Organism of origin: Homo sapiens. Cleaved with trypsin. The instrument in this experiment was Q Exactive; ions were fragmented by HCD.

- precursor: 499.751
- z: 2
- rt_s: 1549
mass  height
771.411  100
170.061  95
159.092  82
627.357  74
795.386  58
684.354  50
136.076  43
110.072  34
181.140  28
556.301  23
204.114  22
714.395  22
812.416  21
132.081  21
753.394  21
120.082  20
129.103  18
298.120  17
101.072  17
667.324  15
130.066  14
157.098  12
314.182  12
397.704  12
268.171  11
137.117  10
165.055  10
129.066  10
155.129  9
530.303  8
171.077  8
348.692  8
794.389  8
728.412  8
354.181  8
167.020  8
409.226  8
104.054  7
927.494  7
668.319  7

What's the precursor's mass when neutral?
First m/z − 1.00728, then × 2: 997.487 Da.

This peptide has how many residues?
Peptide length = 7 residues.

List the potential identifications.
WQQFNNR[+6.0201]
Est. probability: 99%

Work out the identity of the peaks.
101.072 -> immonium Q, 120.082 -> immonium F, 159.092 -> immonium W, 181.140 -> y1, 298.120 -> b2-NH3, 409.226 -> y3, 556.301 -> y4, 667.324 -> y5-NH3, 684.354 -> y5, 795.386 -> y6-NH3, 812.416 -> y6

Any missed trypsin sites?
Missed sites: 0.